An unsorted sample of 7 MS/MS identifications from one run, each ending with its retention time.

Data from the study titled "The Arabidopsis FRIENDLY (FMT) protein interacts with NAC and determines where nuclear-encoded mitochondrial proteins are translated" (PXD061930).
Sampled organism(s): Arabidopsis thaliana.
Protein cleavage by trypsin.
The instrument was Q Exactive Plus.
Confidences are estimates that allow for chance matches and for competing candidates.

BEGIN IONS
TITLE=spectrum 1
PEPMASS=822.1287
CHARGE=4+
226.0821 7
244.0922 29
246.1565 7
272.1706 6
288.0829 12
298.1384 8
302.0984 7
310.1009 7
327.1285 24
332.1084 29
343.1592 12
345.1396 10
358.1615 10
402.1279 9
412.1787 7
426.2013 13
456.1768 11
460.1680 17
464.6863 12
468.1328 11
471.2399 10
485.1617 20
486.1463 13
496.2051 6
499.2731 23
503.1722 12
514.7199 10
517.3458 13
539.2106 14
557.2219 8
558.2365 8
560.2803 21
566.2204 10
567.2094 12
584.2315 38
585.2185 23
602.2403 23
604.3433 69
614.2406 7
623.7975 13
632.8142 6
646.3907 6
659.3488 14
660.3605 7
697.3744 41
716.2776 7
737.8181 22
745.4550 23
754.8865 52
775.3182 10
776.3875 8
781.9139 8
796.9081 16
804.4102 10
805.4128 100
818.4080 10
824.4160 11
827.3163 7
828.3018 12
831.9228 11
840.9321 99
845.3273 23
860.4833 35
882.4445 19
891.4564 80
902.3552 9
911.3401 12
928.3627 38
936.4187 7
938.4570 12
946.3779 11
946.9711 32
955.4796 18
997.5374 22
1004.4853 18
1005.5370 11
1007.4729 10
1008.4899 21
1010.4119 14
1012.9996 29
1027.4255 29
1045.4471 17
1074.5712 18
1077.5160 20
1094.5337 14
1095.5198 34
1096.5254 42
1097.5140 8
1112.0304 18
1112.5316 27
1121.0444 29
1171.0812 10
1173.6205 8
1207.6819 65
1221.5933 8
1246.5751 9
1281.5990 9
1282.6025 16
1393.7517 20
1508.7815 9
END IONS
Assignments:
y4: 517.3458
y5 +E: 646.3907
y6 +V: 745.4550
y7 +D: 860.4833
y8 +H: 997.5374
y8^2+: 499.2731
y10 +PL: 1207.6819
y10^2+: 604.3433
y12 +GE: 1393.7517
y12^2+: 697.3744
y13 +D: 1508.7815
y13^2+: 754.8865
y14^2+ +T: 805.4128
y15^2+ +A: 840.9321
y16^2+ +T: 891.4564
y17^2+ +Q: 955.4796
y18^2+ +D: 1012.9996
y19^2+ +E: 1077.5160
y20^2+ +S: 1121.0444
b3 +N[+0.9840]GD: 288.0829
b4 +N: 402.1279
b5 +T: 503.1722
b6 +V: 602.2403
b7 +N: 716.2776
b8 +E: 845.3273
b9 +T: 946.3779
b10 +V: 1045.4471
y11-NH3^2+: 660.3605
y14-NH3^2+: 796.9081
y15-H2O^2+: 831.9228
y16-H2O^2+: 882.4445
y17-NH3^2+: 946.9711
y18-NH3^2+: 1004.4853
y20-H2O^2+: 1112.0304
y20-NH3^2+: 1112.5316
b5-H2O: 485.1617
b5-NH3: 486.1463
b6-H2O: 584.2315
b6-NH3: 585.2185
b8-H2O: 827.3163
b8-NH3: 828.3018
b9-H2O: 928.3627
b10-H2O: 1027.4255
int(NE-H2O): 226.0821
int(NE): 244.0922
int(DGE): 302.0984
int(NET-H2O): 327.1285
int(SED): 332.1084
int(VNE): 343.1592
int(NET): 345.1396
int(SEDQ): 460.1680
Match: N[+0.9840]GDNTVNETVSEDQTATDGEPLHDVETIKR
Estimated confidence: probable
RT: 96.3 min

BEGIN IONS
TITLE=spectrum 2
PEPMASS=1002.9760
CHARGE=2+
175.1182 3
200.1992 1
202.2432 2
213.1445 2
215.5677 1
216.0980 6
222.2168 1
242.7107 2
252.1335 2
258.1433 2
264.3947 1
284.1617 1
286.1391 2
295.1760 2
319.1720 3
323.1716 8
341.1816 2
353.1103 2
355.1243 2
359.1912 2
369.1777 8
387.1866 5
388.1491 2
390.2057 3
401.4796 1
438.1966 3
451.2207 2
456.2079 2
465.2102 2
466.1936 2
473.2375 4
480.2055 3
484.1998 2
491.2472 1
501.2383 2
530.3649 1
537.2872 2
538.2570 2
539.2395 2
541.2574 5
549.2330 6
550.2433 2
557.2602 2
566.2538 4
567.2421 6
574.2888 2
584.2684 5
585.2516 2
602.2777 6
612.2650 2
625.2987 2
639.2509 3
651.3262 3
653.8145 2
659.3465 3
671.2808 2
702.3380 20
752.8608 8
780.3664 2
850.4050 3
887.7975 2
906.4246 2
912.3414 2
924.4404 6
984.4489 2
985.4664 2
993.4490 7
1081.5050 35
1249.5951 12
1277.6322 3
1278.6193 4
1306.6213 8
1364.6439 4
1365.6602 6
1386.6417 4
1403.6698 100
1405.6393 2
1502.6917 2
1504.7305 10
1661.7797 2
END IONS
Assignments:
y1 +R: 175.1182
y3 +GS: 319.1720
y4 +A: 390.2057
y5 +F: 537.2872
y6 +N: 651.3262
y7 +E: 780.3664
y9 +GF: 984.4489
y10 +P: 1081.5050
y10^2+: 541.2574
y12 +PA: 1249.5951
y12^2+: 625.2987
y13 +G: 1306.6213
y13^2+: 653.8145
y14 +P: 1403.6698
y14^2+: 702.3380
y15 +T: 1504.7305
y15^2+: 752.8608
b2 +SQ: 216.0980
b4 +N[+0.9840]G: 388.1491
b5 +L: 501.2383
b6 +T: 602.2777
b10: 924.4404
y14-NH3: 1386.6417
b5-NH3: 484.1998
b6-H2O: 584.2684
b6-NH3: 585.2516
b10-H2O: 906.4246
a5: 473.2375
int(PGP): 252.1335
int(N[+0.9840]GL): 286.1391
int(PGPA): 323.1716
int(N[+0.9840]GLT): 387.1866
Match: SQN[+0.9840]GLTPGPAPGFENFAGSR
Estimated confidence: secure
RT: 108.5 min

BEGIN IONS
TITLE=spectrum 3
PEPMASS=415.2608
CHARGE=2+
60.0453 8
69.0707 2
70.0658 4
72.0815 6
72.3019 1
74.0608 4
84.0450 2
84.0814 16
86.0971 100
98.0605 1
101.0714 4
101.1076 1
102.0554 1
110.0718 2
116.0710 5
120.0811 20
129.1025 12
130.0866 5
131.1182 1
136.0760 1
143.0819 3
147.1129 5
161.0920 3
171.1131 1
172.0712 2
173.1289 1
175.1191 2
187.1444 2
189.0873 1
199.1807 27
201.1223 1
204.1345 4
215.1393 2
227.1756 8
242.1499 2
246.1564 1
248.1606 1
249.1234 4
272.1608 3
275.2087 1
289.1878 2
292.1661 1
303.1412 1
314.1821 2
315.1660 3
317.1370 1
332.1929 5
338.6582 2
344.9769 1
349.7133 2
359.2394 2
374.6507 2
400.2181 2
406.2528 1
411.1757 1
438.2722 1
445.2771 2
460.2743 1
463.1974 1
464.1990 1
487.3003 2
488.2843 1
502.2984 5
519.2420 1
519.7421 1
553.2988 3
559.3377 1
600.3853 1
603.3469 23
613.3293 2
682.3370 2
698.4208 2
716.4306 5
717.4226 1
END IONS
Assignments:
y1 +K: 147.1129
y2 +G: 204.1345
y3 +Q: 332.1929
y4 +L: 445.2771
y5 +G: 502.2984
y6 +T: 603.3469
y7 +L: 716.4306
b2 +IL: 227.1756
y1-H2O: 129.1025
y1-NH3: 130.0866
y3-H2O: 314.1821
y3-NH3: 315.1660
y7-H2O: 698.4208
y7-H2O^2+: 349.7133
a2: 199.1807
precursor-H2O^2+: 406.2528
int(GL): 171.1131
int(LT-CO): 187.1444
int(LT): 215.1393
int(LQ): 242.1499
int(LTG): 272.1608
int(TGLQ): 400.2181
T immonium: 74.0608
Q-NH3 immonium: 84.0450
K-NH3 immonium: 84.0814
L/I immonium: 86.0971
Q immonium: 101.0714
K immonium: 101.1076
Match: ILTGLQGK
Estimated confidence: secure
RT: 51.4 min

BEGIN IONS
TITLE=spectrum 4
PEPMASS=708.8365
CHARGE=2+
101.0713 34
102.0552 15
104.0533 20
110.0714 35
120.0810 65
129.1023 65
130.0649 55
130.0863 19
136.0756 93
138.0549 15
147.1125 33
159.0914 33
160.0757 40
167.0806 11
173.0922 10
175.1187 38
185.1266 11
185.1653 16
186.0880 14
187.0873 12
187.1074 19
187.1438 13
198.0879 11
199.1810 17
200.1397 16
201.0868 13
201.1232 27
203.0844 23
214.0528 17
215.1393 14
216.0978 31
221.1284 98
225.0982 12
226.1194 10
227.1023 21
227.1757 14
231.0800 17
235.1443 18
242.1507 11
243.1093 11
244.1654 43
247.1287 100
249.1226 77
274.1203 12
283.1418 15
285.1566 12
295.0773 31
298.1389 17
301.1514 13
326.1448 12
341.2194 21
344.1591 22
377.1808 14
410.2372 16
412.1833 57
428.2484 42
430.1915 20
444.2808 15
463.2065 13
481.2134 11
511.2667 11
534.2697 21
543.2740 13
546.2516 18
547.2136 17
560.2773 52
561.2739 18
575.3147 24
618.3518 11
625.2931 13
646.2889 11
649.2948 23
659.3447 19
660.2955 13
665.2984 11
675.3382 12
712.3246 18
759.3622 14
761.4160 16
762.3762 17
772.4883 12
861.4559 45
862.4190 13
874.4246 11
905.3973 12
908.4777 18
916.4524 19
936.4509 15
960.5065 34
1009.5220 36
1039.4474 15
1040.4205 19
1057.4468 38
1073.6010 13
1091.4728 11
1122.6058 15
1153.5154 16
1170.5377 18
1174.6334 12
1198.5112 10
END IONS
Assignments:
y2 +LD: 247.1287
b2 +TF: 249.1226
b3 +Y: 412.1833
b5 +VN: 625.2931
b6 +S: 712.3246
b10: 1057.4468
b11 +I: 1170.5377
b10-H2O: 1039.4474
b10-NH3: 1040.4205
b11-NH3: 1153.5154
a2: 221.1284
int(YVN): 377.1808
F immonium: 120.0810
Y immonium: 136.0756
Match: TFYVNSSSGNILD
Estimated confidence: secure
RT: 113.9 min

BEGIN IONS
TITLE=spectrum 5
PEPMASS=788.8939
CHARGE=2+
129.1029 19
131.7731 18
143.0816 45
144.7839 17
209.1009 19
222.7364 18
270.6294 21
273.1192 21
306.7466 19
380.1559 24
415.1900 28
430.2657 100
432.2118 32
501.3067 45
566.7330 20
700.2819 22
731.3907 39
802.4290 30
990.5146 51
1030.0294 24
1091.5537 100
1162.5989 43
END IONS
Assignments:
y4: 430.2657
y5 +A: 501.3067
y7 +TE: 731.3907
y8 +A: 802.4290
y10 +ST: 990.5146
y11 +T: 1091.5537
y12 +A: 1162.5989
b2 +AA: 143.0816
b5 +ASN: 415.1900
y1-H2O: 129.1029
int(ASN): 273.1192
Match: AAASNATSTATEAPSVK
Estimated confidence: secure
RT: 46.0 min

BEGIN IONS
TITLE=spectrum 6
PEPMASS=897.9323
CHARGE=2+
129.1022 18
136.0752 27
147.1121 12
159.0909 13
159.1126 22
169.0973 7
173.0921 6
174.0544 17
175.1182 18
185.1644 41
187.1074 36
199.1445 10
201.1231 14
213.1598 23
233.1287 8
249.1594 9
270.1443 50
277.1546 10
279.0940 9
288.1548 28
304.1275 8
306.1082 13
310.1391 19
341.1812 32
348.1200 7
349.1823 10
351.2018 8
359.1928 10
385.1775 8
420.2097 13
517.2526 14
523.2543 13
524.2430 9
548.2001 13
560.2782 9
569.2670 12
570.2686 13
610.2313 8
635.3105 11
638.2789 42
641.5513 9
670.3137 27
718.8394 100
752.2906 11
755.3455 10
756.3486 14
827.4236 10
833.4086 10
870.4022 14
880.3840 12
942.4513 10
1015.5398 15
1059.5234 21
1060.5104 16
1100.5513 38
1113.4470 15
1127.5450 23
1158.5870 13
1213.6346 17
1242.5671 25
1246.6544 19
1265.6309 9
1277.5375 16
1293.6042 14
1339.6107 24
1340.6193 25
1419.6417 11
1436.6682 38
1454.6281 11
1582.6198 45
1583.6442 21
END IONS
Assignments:
y1 +K: 147.1121
y4 +GSE: 420.2097
y7 +FLF: 827.4236
y8 +D: 942.4513
y10 +NA: 1127.5450
y11 +N[+0.9840]: 1242.5671
y12 +P: 1339.6107
y12^2+: 670.3137
y13 +P: 1436.6682
y13^2+: 718.8394
b2 +SV: 187.1074
b3 +T: 288.1548
b4 +A: 359.1928
y1-H2O: 129.1022
y13-NH3: 1419.6417
b2-H2O: 169.0973
b3-H2O: 270.1443
b4-H2O: 341.1812
a2: 159.1126
int(PPN[+0.9840]): 310.1391
int(DFLF): 523.2543
y12 13C: 1340.6193
Match: SVTAPPN[+0.9840]NADFLFGSEK
Estimated confidence: probable
RT: 112.0 min

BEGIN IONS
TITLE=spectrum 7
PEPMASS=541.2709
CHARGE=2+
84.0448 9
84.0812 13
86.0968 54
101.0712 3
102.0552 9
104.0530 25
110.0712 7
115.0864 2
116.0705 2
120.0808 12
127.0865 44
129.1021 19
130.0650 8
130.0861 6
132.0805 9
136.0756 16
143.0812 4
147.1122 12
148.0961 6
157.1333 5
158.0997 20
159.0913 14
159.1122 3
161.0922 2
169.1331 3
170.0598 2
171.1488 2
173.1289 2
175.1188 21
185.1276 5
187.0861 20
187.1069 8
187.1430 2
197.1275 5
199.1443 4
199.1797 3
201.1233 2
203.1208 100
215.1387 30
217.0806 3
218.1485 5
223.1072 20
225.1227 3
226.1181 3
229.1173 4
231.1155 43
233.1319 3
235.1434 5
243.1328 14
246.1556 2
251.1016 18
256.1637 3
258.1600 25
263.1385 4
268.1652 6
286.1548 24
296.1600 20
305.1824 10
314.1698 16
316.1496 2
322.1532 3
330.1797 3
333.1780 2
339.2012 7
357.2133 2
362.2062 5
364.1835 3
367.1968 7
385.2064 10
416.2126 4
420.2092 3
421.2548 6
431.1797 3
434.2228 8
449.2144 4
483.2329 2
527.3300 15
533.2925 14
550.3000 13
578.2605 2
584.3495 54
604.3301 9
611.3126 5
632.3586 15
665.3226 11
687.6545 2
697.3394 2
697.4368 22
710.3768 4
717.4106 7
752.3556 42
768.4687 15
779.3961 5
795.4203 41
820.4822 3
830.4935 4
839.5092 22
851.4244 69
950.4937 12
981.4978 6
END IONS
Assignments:
y1 +R: 175.1188
y3 +VF: 421.2548
y4 +E: 550.3000
y5 +D: 665.3226
y6 +S: 752.3556
y7 +V: 851.4244
y8 +V: 950.4937
b2 +MV: 231.1155
a2: 203.1208
int(VSDE): 431.1797
E-H2O immonium: 84.0448
E immonium: 102.0552
M immonium: 104.0530
F immonium: 120.0808
Match: MVVSDEVFR
Estimated confidence: secure
RT: 86.0 min